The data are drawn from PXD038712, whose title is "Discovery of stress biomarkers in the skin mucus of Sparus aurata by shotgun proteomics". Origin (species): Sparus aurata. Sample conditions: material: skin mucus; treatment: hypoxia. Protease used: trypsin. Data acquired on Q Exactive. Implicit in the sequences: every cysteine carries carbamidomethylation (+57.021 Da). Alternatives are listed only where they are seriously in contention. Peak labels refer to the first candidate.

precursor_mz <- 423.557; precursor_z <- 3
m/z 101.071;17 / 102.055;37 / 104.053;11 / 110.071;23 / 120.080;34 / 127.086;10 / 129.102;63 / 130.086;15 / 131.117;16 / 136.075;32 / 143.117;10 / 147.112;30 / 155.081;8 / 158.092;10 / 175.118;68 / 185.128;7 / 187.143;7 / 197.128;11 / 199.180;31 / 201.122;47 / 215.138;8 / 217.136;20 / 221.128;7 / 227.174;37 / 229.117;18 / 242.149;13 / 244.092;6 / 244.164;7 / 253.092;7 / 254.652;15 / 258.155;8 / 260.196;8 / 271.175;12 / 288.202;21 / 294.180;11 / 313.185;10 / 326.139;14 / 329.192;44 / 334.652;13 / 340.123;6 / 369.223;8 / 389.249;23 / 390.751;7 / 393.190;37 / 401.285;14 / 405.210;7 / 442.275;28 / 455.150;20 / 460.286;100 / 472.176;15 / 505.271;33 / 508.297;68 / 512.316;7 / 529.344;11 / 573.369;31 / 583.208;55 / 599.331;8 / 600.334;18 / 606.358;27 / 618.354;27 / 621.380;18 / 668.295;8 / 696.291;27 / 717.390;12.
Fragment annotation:
ion	m/z
y1	175.118
y2	288.202
y3	389.249
y4	460.286
y5	573.369
b3	340.123
b4	455.150
b5	583.208
b6	696.291
y1-NH3	158.092
y2-NH3	271.175
y4-H2O	442.275
a6	668.295
imm. Q	101.071
imm. H	110.071
Suggested sequence: SDHDQIIATLR - 0.99
Formula: C53H89N17O19 | Explained intensity: 32% | Backbone bonds with an ion: 8 of 10 | Protein match: Keratin, type 1, gene c5 (krt1-c5, A0A671YCE0) | Protein positions: 180-190 | Observed mass: 1267.649 Da